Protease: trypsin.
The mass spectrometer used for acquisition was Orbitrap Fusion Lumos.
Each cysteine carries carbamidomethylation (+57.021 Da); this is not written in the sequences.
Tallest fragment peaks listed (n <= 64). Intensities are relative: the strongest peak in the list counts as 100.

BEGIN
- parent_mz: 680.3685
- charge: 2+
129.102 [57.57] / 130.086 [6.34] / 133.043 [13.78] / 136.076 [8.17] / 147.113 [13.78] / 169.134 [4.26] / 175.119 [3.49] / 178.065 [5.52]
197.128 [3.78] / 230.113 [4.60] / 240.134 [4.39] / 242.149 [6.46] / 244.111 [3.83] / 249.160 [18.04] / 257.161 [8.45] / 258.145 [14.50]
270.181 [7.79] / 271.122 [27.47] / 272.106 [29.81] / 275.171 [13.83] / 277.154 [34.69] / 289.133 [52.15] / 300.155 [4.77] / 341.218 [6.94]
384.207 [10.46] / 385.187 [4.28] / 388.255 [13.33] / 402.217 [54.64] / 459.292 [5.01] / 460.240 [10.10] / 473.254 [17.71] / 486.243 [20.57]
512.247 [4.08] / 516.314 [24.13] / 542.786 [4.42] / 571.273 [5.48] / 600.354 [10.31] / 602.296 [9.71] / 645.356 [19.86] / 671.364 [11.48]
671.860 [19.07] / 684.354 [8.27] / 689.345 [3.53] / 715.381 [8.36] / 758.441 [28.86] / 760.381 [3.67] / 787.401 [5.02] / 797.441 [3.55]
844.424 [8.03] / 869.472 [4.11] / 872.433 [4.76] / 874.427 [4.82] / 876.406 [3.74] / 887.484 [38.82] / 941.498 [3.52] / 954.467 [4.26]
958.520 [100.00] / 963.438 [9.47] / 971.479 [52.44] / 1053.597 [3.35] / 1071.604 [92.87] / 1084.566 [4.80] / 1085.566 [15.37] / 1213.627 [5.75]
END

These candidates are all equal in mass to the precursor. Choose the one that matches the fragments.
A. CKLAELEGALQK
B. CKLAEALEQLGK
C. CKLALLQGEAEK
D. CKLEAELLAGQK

A
A count of matched b and y ions gives 19 for A, 11 for B, 11 for C and 13 for D.

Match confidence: 0.99
Peaks accounted for:
y9	958.520
y10	1071.604
y1-H2O	129.102
b3	402.217
b2	289.133
y8	887.484
b2-NH3	272.106
y7	758.441
b2-H2O	271.122
y5	516.314
y6	645.356
precursor-NH3²⁺	671.860
b4	473.254
b10	1085.566
y2-NH3	258.145
y2	275.171
a1	133.043
y1	147.113
y3	388.255
precursor-H2O²⁺	671.364
b3-H2O	384.207
y11²⁺	600.354
b5	602.296
y2-H2O	257.161
b6	715.381
b7	844.424
internal-LQ	242.149
y1-NH3	130.086
b11	1213.627
y4	459.292
internal-LEG	300.155
b3-NH3	385.187
b9-H2O	954.467
y8-H2O	869.472
y9-NH3	941.498
y10-H2O	1053.597